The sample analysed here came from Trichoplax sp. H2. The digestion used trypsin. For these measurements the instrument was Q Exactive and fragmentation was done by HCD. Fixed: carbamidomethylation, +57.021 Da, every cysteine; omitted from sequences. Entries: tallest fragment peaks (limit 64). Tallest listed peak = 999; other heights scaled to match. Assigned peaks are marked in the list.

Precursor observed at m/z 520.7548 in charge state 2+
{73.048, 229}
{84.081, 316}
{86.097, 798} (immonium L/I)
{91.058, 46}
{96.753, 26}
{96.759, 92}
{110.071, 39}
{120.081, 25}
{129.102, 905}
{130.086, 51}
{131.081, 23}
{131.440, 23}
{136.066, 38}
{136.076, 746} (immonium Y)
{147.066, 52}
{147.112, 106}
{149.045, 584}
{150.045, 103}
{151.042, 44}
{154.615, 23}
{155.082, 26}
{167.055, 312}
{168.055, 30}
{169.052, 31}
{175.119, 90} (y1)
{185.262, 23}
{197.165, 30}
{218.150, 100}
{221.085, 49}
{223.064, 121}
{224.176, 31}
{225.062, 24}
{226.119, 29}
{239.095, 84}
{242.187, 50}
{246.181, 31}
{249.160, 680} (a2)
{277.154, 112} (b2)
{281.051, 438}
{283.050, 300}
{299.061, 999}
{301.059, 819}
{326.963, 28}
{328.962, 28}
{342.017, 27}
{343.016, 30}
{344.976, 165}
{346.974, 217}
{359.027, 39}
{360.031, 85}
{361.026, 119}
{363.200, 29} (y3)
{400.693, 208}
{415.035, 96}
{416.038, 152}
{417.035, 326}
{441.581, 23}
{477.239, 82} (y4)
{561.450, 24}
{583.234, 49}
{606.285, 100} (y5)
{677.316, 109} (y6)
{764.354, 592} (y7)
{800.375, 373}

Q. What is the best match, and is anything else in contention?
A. LYSAENSTR (prob. 0.99)

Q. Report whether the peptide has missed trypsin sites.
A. Missed cleavages: none.